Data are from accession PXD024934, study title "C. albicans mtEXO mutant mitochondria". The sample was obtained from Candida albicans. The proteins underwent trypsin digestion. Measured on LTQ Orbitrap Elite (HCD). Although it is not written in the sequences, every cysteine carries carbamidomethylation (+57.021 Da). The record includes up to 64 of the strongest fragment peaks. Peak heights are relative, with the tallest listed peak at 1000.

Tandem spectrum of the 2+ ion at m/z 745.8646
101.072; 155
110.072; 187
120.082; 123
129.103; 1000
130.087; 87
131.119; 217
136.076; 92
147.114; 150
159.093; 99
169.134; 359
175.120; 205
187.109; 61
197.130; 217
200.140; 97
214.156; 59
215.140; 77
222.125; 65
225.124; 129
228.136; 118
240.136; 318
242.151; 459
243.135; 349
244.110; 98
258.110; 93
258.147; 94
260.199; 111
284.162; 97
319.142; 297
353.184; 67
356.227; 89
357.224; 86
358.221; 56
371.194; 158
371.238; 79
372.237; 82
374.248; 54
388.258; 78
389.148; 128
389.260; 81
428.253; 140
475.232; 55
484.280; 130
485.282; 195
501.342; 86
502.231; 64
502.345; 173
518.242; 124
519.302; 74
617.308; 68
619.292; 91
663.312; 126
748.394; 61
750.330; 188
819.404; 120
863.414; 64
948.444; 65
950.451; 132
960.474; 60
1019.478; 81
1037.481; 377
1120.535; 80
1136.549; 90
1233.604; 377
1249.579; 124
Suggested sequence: IQETAEGVSTGVHY
Assignment confidence: near certain, 99%
PTMs: none
Formula: C64H99N17O24
Calculated mass: 1489.7049 Da
Bonds covered: 8 of 13
Protein: Protein YOP1 (CAALFM_C208160CA, A0A1D8PI76)
Protein positions: 160-173
Measured neutral mass: 1489.715 Da
Annotated peaks: 319.142: y2, 475.232: y4, 663.312: y6, 819.404: y8, 948.444: y9, 1019.478: y10, 1120.535: y11, 1249.579: y12, 242.151: b2, 371.194: b3, 225.124: b2-NH3, 353.184: b3-H2O, 214.156: a2, 240.136: int TGV-H2O, 258.110: int AEG, 258.147: int TGV, 101.072: imm(Q), 110.072: imm(H), 136.076: imm(Y)